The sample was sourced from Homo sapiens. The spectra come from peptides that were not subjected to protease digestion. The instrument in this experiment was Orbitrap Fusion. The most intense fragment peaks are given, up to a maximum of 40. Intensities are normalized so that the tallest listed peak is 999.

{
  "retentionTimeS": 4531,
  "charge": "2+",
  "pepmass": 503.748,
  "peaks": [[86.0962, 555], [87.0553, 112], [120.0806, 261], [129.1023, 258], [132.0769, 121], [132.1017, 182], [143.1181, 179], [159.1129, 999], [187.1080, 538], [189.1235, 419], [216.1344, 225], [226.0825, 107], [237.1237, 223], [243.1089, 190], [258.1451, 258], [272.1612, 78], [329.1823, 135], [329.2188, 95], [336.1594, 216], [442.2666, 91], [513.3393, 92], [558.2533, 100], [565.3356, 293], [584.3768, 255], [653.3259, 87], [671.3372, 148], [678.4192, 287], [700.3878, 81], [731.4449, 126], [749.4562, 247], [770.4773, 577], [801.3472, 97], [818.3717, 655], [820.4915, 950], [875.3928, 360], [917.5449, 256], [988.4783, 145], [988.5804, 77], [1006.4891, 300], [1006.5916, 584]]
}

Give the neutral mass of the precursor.
1005.481 Da, the result of (m/z minus 1.00728) times 2.

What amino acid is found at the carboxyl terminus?
Residue: leucine or isoleucine (L/I).

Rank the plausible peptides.
NQLDSLM[Oxidation]GL
Conf.: 99%

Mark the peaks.
imm. L/I at 86.0962; a1 at 87.0553; y1 at 132.1017; y2 at 189.1235; b2-17 at 226.0825; b2 at 243.1089; y3-64 at 272.1612; y3 at 336.1594; b5 at 558.2533; b6-18 at 653.3259; b6 at 671.3372; y7-64 at 700.3878; b7-17 at 801.3472; b7 at 818.3717; b8 at 875.3928; p at 1006.4891
Apparently also in the isolation window: SVAALSKIFA (2+), giving b2 at 187.1080; y2 at 237.1237; b3 at 258.1451; b4 at 329.1823; b5 at 442.2666; y5 at 565.3356; y6 at 678.4192; y7 at 749.4562; b8 at 770.4773; y8 at 820.4915; b9 at 917.5449